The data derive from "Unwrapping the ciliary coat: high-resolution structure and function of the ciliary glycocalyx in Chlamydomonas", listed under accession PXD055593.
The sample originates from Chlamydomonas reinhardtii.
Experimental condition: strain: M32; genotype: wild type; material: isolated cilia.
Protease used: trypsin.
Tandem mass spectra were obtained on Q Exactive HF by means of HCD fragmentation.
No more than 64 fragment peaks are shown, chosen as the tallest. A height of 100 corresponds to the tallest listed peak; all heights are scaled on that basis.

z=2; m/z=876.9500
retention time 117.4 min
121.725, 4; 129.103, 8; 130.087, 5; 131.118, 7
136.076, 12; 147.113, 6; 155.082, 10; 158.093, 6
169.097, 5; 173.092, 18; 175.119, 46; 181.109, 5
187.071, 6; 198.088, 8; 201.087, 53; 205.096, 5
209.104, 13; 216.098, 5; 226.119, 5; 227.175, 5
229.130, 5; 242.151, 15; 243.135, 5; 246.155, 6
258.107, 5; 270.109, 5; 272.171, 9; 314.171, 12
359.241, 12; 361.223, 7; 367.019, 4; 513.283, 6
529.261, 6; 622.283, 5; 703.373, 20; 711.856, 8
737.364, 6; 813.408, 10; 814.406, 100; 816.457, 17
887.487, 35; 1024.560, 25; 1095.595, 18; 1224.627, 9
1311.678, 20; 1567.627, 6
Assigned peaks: y1 (175.119), y2 (246.155), y3 (359.241), y6 (703.373), y7 (816.457), y8 (887.487), y9 (1024.560), y10 (1095.595), y11 (1224.627), y12 (1311.678), b2 (201.087), b3 (314.171), b5 (529.261), y1-NH3 (158.093), y2-NH3 (229.130), y13-NH3 2+ (711.856), a2 (173.092), int AH-CO (181.109), int QS-H2O (198.088), int AH (209.104), int QS (216.098), int LQ (242.151), int EL (243.135), int QE (258.107)
Likeliest peptide: AELQSEAHALSQELAR (99%)
Modifications: none | Calculated monoisotopic mass: 1751.8802 Da | Matched intensity: 61% | Cleavages seen: 12 of 15 | Protein: Uncharacterized protein (CHLRE_09g389150v5, A0A2K3DDM6) | Position in protein: 239-254 | Organism: Chlamydomonas reinhardtii